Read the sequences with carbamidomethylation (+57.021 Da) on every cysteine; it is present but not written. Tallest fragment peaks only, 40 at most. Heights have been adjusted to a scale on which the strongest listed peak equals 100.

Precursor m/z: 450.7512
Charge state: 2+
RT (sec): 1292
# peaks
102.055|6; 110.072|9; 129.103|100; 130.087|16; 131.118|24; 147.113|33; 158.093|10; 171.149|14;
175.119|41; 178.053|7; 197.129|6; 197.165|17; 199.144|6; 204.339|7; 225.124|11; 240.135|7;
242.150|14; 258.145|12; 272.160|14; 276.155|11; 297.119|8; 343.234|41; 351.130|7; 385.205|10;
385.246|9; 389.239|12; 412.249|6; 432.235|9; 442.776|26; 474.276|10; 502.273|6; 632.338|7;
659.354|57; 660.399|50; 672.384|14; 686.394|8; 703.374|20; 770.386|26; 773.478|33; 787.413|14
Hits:
- LQGQMPVK (confidence 99%)
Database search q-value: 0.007; Neutral mass: 899.488 Da
Annotated peaks:
y1-H2O: 129.103
y1-NH3: 130.087
y1: 147.113
b2-NH3: 225.124
b2: 242.150
y3: 343.234
y4: 474.276
y6: 659.354
y7-NH3: 770.386
y7: 787.413

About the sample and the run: Species: Homo sapiens. NB4 cells grown with 1 mM biotin and doxycycline for 24 h, RIPA lysis, neutravidin-agarose pulldown, LysC/trypsin digestion, C18 stage tips; Easy-nLC1200, 2 h C18 gradient, Q Exactive HF-X, DDA top20, label-free quantification. Conditions of this sample: strain: NB4; material: cells; genotype: BirA* ligase only (control); extract: neutravidin pulldown of biotinylated proteins; method: BioID, label-free DDA, Q Exactive HF-X. Proteins were proteolysed with trypsin. MS/MS fragmentation: HCD.